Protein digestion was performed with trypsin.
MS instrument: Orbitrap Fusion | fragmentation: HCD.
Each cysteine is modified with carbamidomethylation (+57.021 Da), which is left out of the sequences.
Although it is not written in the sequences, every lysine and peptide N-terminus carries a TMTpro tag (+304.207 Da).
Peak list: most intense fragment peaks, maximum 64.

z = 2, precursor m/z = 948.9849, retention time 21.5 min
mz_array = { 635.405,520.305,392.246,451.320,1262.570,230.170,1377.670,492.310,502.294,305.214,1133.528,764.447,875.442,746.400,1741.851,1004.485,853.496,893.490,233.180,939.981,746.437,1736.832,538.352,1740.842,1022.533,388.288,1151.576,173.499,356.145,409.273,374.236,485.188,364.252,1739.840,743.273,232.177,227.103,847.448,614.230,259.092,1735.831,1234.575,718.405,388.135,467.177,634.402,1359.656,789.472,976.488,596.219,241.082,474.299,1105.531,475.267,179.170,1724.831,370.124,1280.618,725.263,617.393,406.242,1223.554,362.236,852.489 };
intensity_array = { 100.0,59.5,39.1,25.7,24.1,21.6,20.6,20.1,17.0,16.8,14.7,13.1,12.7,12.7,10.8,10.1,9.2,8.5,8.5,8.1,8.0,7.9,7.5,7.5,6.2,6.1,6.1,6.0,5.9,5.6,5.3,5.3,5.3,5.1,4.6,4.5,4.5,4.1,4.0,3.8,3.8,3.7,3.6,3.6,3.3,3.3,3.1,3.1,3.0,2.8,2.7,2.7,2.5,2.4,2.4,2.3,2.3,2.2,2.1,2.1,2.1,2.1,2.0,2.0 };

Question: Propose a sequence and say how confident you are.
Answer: SQPEEEEEPSK (prob. 99%)

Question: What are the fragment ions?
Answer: 227.103 is PE internal, 241.082 is EE-H2O internal, 259.092 is EE internal, 305.214 is intact tag, 356.145 is PEE internal, 364.252 is a1, 370.124 is EEE-H2O internal, 388.135 is EEE internal, 392.246 is b1, 451.320 is y1, 485.188 is PEEE internal, 492.310 is a2, 502.294 is b2-H2O, 520.305 is b2, 538.352 is y2, 614.230 is PEEEE internal, 617.393 is y3-H2O, 635.405 is y3, 718.405 is a4, 743.273 is PEEEEE internal, 746.400 is b4, 746.437 is y4-H2O, 764.447 is y4, 847.448 is a5, 875.442 is b5, 893.490 is y5, 939.981 is parent-H2O^2+, 976.488 is a6, 1004.485 is b6, 1022.533 is y6, 1105.531 is a7, 1133.528 is b7, 1151.576 is y7, 1234.575 is a8, 1262.570 is b8, 1280.618 is y8, 1359.656 is y9-H2O, 1377.670 is y9